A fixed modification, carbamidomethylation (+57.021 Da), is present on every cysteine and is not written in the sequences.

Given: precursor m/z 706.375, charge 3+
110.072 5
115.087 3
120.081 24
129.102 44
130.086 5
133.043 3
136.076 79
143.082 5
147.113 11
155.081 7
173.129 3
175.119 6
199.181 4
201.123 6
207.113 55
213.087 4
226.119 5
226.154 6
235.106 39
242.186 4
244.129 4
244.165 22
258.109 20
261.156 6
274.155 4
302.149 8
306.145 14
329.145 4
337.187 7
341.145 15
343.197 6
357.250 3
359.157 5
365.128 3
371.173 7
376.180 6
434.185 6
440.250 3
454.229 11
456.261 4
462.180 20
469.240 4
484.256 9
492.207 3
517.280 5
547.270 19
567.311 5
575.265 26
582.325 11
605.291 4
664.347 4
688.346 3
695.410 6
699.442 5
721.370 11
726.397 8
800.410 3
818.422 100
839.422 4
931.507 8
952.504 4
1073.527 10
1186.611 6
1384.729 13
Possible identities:
#1 YAAADLKPDQLLPGFCLPK - very high
Modified residues: only the fixed ones | Theoretical neutral mass: 2116.1027 Da | Explained intensity: 80% | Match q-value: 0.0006 | Observed mass: 2116.103 Da
Ions assigned: {"y7": 818.422, "immonium Y": 136.076, "a2": 207.113, "y1-H2O": 129.102, "b2": 235.106, "internal PGFCL": 575.265, "immonium F": 120.081, "y2": 244.165, "internal AAD": 258.109, "internal PGFC": 462.180, "internal PDQ": 341.145, "b3": 306.145, "y12": 1384.729, "internal PDQL": 454.229, "y1": 147.113, "y6": 721.370, "b10": 1073.527, "y8": 931.507, "internal PGF": 302.149, "internal PG": 155.081, "internal CLP": 371.173, "b11": 1186.611, "y2-H2O": 226.154, "y4": 517.280, "internal PDQLL": 567.311, "internal AA": 143.082, "y1-NH3": 130.086, "internal LK": 242.186, "internal PD": 213.087, "internal AAAD": 329.145, "y5": 664.347, "b6": 605.291, "internal KPDQ": 469.240, "y3": 357.250, "internal AA-CO": 115.087, "b5": 492.207, "immonium C(cam)": 133.043, "internal GFC": 365.128}

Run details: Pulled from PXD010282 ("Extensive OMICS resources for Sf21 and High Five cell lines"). The study covers Spodoptera frugiperda and Trichoplusia ni. Experimental condition: strain: Sf21; material: cells; extract: tryptic peptides, high pH reversed-phase prefractionated; method: MaxQuant Andromeda peak list, HCD FTMS. The protease used was trypsin. Processing: isotope clusters collapsed and converted to charge 1; other peaks left as measured.